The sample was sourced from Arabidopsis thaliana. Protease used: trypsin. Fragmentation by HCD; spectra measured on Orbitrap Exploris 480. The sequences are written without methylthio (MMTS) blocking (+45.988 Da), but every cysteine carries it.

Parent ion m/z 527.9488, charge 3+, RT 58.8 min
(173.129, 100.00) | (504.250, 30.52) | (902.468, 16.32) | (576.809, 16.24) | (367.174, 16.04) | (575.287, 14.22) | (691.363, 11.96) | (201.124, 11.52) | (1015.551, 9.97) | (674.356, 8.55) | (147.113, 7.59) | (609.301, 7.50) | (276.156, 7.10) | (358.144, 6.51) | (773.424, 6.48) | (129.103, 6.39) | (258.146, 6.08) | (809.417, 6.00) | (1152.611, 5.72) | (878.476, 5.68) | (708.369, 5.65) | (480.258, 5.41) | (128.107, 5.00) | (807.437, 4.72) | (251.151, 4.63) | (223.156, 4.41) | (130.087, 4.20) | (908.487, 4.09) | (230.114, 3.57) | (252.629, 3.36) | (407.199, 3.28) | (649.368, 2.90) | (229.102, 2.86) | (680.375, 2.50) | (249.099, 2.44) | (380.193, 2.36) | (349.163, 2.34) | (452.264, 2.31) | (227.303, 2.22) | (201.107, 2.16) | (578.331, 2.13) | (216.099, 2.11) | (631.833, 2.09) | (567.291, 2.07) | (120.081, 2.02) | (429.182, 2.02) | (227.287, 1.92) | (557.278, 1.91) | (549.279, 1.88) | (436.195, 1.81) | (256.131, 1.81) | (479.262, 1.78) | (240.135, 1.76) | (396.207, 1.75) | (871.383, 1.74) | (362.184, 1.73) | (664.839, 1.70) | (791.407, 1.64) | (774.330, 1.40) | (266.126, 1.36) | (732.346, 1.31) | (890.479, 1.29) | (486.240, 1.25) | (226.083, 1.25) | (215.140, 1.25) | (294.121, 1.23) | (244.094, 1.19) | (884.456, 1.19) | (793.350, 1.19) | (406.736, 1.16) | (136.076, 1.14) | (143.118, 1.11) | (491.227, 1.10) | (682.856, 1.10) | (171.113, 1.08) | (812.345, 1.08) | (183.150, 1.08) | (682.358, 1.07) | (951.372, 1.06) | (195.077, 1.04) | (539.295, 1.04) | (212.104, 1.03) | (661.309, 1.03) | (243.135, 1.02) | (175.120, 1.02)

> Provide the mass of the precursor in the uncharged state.
1580.825 Da, found by subtracting 1.00728 from the m/z and multiplying the difference by 3.

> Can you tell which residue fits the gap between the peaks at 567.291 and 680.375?
Spacing 113.084 -> leucine or isoleucine (L/I), residue mass 113.084.

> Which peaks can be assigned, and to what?
129.103 [y1-H2O]; 130.087 [y1-NH3]; 143.118 [internal VA-CO]; 147.113 [y1]; 171.113 [internal VA]; 173.129 [a2]; 201.107 [internal PM-CO]; 201.124 [b2]; 212.104 [internal TQ-H2O]; 215.140 [internal IT]; 223.156 [internal HI-CO]; 229.102 [internal PM]; 230.114 [internal TQ]; 243.135 [internal IE]; 251.151 [internal HI]; 252.629 [y4²⁺]; 258.146 [y2-H2O]; 266.126 [internal QH]; 276.156 [y2]; 349.163 [internal TQH-H2O]; 358.144 [internal PME]; 362.184 [internal HIE-H2O]; 367.174 [internal TQH]; 380.193 [internal HIE]; 396.207 [b7-H2O²⁺]; 407.199 [y3]; 429.182 [internal APME]; 479.262 [internal HIEV]; 480.258 [internal ITQH]; 486.240 [y4-H2O]; 504.250 [y4]; 539.295 [a5]; 549.279 [b5-H2O]; 557.278 [y5-H2O]; 567.291 [b5]; 575.287 [y5]; 576.809 [y10²⁺]; 631.833 [y11-H2O²⁺]; 674.356 [y6]; 680.375 [b6]; 682.358 [y12-H2O²⁺]; 682.856 [y12-NH3²⁺]; 691.363 [y12²⁺]; 773.424 [y7]; 791.407 [b7-H2O]; 809.417 [b7]; 884.456 [y8-H2O]; 890.479 [b8-H2O]; 902.468 [y8]; 908.487 [b8]; 1015.551 [y9]; 1152.611 [y10]

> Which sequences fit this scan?
SITQHIEVVAPMEK [0.99]

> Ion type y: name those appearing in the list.
y1, y2, y3, y4, y5, y6, y7, y8, y9, y10 and y12.

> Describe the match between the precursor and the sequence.
Since the calculated m/z is 527.9484, the error works out to +0.8 ppm.

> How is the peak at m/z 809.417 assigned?
The peak at m/z 809.417 comes from b7, that is, the first 7 residues (SITQHIE), charge 1+.